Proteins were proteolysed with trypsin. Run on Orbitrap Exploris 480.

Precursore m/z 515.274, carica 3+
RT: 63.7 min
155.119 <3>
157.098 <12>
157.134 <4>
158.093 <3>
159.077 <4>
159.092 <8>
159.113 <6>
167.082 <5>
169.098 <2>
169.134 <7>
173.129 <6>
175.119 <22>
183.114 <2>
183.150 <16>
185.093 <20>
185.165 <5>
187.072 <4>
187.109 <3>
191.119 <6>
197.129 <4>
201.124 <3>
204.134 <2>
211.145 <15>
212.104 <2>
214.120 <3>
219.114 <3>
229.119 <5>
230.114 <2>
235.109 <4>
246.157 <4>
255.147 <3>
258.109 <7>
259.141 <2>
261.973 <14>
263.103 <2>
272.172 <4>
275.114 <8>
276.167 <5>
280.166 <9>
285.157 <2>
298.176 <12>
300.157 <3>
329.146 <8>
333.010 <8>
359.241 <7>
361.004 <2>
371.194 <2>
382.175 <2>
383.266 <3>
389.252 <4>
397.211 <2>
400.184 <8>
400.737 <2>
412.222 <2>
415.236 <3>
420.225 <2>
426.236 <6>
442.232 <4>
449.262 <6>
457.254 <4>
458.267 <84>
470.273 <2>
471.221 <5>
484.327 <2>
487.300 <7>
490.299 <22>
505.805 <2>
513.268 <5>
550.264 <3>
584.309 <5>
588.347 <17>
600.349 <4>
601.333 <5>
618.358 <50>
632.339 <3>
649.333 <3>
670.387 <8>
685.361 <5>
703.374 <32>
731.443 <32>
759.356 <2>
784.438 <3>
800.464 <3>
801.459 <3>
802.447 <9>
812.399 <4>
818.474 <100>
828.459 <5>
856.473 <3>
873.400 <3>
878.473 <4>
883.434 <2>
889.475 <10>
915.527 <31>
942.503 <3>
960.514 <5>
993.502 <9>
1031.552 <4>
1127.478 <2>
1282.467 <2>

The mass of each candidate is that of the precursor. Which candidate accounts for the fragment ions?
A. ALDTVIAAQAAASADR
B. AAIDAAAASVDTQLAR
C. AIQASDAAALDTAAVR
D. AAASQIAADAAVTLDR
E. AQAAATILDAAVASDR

Candidate B: AAIDAAAASVDTQLAR. Matched b and y ion counts: 2 for A, 14 for B, 2 for C, 2 for D and 1 for E.

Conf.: 99%
Assigned peaks:
175.119 → y1
246.157 → y2
359.241 → y3
487.300 → y4
588.347 → y5
703.374 → y6
802.447 → y7
889.475 → y8
960.514 → y9
1031.552 → y10
371.194 → b4
442.232 → b5
513.268 → b6
584.309 → b7
158.093 → y1-NH3
470.273 → y4-NH3
685.361 → y6-H2O
784.438 → y7-H2O
942.503 → y9-H2O
Probably mixed in: LPSIQTLTR [z=2] - b2 211.145, y2 276.167, b3 298.176, y3 389.252, y4 490.299, y5 618.358, y6 731.443, y7 818.474, y8 915.527